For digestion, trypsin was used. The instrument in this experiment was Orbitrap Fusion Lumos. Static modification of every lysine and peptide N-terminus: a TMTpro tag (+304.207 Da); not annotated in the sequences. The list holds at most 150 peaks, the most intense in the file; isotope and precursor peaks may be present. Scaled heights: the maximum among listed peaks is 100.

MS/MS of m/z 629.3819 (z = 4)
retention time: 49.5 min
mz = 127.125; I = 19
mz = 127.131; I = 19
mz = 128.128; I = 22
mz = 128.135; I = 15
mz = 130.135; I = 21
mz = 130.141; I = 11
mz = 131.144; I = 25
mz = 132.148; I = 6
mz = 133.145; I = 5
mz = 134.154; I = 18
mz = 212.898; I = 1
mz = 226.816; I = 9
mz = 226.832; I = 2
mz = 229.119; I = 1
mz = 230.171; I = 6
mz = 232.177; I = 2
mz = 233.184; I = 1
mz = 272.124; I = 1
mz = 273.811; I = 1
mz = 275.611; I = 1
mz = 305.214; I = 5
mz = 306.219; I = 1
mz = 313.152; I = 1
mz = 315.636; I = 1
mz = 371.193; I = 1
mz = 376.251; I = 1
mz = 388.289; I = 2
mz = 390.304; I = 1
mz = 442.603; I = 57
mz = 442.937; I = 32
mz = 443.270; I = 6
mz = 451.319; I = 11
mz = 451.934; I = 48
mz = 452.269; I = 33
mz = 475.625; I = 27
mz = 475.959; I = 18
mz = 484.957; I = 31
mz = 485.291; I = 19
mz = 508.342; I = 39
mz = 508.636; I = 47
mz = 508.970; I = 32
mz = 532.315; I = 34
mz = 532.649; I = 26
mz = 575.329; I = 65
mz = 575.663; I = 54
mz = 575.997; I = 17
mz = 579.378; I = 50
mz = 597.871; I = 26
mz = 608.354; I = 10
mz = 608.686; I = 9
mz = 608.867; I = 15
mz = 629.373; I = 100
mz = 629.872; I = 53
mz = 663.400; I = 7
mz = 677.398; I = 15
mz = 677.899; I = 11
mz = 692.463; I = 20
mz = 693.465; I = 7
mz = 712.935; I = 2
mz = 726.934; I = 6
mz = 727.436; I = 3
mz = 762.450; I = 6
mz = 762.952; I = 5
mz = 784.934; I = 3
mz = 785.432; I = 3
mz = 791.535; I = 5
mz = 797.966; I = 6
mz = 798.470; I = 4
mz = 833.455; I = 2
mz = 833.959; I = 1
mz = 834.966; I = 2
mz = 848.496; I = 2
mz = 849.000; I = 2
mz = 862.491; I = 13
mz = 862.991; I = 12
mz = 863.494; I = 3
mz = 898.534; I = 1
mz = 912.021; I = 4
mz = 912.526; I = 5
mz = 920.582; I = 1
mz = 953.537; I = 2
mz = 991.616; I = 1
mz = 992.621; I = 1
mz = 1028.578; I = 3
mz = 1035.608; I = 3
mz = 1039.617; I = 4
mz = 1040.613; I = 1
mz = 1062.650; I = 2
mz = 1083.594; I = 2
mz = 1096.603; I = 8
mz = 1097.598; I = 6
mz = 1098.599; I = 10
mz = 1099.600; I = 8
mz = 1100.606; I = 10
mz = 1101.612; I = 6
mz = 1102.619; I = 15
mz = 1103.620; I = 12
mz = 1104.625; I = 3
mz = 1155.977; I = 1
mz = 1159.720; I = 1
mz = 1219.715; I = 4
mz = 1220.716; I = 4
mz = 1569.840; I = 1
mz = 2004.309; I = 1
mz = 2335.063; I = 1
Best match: KGVHEGHVAAEVIAGK (very strong)
Intensity explained: 64%; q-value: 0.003; Termini: one end was not made by the enzyme; Residues the ladder does not order: K1-G6
Matched peaks: 451.319 is y1 +K, 508.342 is y2 +G, 579.378 is y3 +A, 692.463 is y4 +I, 791.535 is y5 +V, 920.582 is y6 +E, 991.616 is y7 +A, 1062.650 is y8 +A, 608.867 is b6^2+, 677.398 is b7^2+ +H, 451.934 is b7^3+, 726.934 is b8^2+ +V, 484.957 is b8^3+, 762.450 is b9^2+ +A, 508.636 is b9^3+, 797.966 is b10^2+ +A, 532.315 is b10^3+, 862.491 is b11^2+ +E, 575.329 is b11^3+, 912.021 is b12^2+ +V, 608.354 is b12^3+, 229.119 is int EV, 272.124 is int AAE, 371.193 is int VAAE, 305.214 is cleaved tag, 127.125 is reporter, 127.131 is reporter, 128.128 is reporter, 128.135 is reporter, 130.135 is reporter, 130.141 is reporter, 131.144 is reporter, 132.148 is reporter, 133.145 is reporter, 134.154 is reporter, 306.219 is cleaved tag isotope, 452.269 is b7^3+ isotope, 485.291 is b8^3+ isotope, 508.970 is b9^3+ isotope, 532.649 is b10^3+ isotope, 575.663 is b11^3+ isotope, 575.997 is b11^3+ 2nd isotope, 608.686 is b12^3+ isotope, 677.899 is b7^2+ isotope, 693.465 is y4 isotope, 727.436 is b8^2+ isotope, 762.952 is b9^2+ isotope, 798.470 is b10^2+ isotope, 862.991 is b11^2+ isotope, 863.494 is b11^2+ 2nd isotope, 912.526 is b12^2+ isotope, 992.621 is y7 isotope